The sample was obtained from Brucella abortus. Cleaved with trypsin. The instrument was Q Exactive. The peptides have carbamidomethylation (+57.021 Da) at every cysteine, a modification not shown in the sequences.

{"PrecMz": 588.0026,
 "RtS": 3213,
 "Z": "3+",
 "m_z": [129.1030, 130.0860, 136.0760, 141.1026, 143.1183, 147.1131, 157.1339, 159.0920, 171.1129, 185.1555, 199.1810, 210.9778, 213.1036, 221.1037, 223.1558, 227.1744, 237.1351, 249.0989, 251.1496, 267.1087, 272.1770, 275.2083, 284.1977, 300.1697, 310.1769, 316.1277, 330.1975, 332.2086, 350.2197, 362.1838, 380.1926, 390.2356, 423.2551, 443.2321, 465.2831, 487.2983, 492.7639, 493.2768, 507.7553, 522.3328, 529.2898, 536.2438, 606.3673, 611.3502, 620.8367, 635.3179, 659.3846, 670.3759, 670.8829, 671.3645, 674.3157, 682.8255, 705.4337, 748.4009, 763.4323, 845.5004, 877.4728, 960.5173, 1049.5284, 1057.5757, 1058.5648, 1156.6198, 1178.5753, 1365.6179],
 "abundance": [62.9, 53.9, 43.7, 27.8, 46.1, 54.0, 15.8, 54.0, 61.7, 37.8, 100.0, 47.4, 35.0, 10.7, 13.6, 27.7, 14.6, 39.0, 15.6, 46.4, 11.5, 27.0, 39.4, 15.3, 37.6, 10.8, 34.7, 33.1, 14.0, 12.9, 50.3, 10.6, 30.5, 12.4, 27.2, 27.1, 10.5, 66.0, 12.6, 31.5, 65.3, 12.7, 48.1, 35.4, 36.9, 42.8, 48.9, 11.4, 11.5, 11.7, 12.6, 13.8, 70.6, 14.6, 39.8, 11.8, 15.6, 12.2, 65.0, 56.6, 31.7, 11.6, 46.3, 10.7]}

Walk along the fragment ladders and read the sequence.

Precursor neutral mass is 1760.986 Da (m/z 588.0026, charge state 3+).

Start at 19.018 (water plus a proton) and follow the y series from the C-terminus:
y1 147.1131: +128.0953 = K
y2 310.1769: +163.0638 = Y
y3 423.2551: +113.0782 = L/I
y4 522.3328: +99.0777 = V
y5 659.3846: +137.0518 = H
y7 845.5004: +186.1158 = possibly S + V (order not shown)
y8 960.5173: +115.0169 = D
y9 1057.5757: +97.0584 = P
From the final y ion to the whole peptide (MH+): 704.42 = a gap (residues unknown)

b ladder, read from the N-terminal end, beginning with a proton (1.007):
b2 227.1744: +226.1671 = a gap consistent with L/I + L/I
b4 493.2768: +266.1024 = possibly E + H (order not shown)
b5 606.3673: +113.0905 = L/I
b6 705.4337: +99.0664 = V

Reading, N- to C-terminus: [226.1671 Da][266.1024 Da]LVPD[186.1158 Da]HVLYK (unresolved stretches are given as masses). I and L are not distinguished.

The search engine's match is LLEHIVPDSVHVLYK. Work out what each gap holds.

226.1671 = LL (calculated 226.168)
266.1024 = EH (calculated 266.102)
186.1158 = SV (calculated 186.100)
Calculated mass 1760.983 Da; observed 1760.986 Da.

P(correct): 99%
Peak labels: 199.18 a2, 705.43 b6, 493.28 b4, 529.29 y9++, 129.10 y1-H2O, 1057.58 y9, 147.11 y1, 130.09 y1-NH3, 380.19 int LEH, 659.38 y5, 606.37 b5, 267.11 int EH, 136.08 Y immonium, 635.32 int PDSVHV, 249.10 int EH-H2O, 310.18 y2, 620.84 b11++, 330.20 y5++, 522.33 y4, 423.26 y3, 227.17 b2, 465.28 a4, 251.15 int HI, 237.14 int VH, 350.22 int HIV, 223.16 int HI-CO, 362.18 int LEH-H2O, 536.24 int PDSVH, 960.52 y8, 845.50 y7, 1156.62 y10, 670.88 b12++ iso1, 670.38 b12++